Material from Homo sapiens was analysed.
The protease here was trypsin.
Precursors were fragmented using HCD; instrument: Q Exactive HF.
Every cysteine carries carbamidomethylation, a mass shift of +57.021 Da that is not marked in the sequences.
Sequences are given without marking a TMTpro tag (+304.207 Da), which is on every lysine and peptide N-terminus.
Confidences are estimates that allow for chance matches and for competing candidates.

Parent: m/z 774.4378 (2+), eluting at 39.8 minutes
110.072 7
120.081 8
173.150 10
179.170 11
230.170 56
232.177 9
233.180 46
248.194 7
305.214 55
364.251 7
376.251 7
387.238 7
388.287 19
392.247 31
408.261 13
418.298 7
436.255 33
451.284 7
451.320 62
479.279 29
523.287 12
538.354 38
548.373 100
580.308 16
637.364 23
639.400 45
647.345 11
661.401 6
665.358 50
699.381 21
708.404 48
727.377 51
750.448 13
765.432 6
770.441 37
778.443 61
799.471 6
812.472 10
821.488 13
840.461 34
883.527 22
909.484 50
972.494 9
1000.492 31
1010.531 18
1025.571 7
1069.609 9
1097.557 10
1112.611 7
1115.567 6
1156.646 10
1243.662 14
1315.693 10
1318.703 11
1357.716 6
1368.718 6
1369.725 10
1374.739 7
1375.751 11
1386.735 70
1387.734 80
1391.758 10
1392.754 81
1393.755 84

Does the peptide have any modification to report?
No modifications to list.

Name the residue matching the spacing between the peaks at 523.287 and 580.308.
Subtraction gives 57.021, which matches the residue mass of glycine (G) (57.021).

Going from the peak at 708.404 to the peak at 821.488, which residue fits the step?
Gap 113.084: leucine or isoleucine (L/I), residue mass 113.084.

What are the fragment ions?
451.32  y1 +K
548.37  y2 +P
708.40  y3 +C
821.49  y4 +I
1025.57  y6 +GF
1112.61  y7 +S
436.26  b1 +M
523.29  b2 +S
580.31  b3 +G
727.38  b4 +F
840.46  b5 +I
1000.49  b6 +C
408.26  a1
699.38  a4
972.49  a6
765.43  prec-H2O^2
120.08  F immonium
305.21  intact tag

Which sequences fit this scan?
MSGFICPK
Confidence: 90%
Also possible: none
Further peaks fit a co-eluting peptide: SSWLMTSK (2+), giving b2 479.28, y2 538.35, y3 639.40, b3 665.36, y4 770.44, b4 778.44, y5 883.53, b5 909.48, b6 1010.53, y6 1069.61, b7 1097.56